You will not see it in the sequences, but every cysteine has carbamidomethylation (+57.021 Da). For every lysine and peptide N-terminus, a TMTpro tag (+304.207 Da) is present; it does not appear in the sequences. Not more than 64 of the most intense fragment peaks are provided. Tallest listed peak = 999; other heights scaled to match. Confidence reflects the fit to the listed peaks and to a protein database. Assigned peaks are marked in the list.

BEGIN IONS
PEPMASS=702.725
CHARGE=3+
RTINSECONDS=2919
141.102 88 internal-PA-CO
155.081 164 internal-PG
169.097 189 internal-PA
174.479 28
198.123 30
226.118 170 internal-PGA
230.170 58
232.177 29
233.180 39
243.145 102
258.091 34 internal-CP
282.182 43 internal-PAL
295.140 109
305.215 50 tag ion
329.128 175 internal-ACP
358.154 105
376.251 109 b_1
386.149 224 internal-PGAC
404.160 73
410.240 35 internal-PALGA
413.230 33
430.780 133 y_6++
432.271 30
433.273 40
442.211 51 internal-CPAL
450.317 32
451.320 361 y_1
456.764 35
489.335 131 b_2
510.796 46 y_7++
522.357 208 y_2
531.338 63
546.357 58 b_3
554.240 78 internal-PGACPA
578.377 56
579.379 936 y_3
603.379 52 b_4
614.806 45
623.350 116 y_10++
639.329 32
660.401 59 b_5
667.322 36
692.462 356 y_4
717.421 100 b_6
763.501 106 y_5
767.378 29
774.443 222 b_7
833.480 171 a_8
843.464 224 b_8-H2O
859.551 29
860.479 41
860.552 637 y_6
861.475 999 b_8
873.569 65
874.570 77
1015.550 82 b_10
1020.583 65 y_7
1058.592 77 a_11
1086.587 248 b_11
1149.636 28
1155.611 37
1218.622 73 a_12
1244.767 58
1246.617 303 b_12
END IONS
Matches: {"ALGGGGGSPGACPALGAK": "99%"}
Mods: only the fixed ones | Intensity explained: 84% | Measured neutral mass: 2105.153 Da | Order not fixed by the main ion series: P9-G10

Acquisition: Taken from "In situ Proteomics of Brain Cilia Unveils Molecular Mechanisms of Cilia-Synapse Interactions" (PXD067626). This sample is of Mus musculus origin. Sample details: extract: streptavidin-enriched biotinylated proteins; fraction: fraction 9. Proteins were subjected to digestion with trypsin. Fragmentation used: HCD.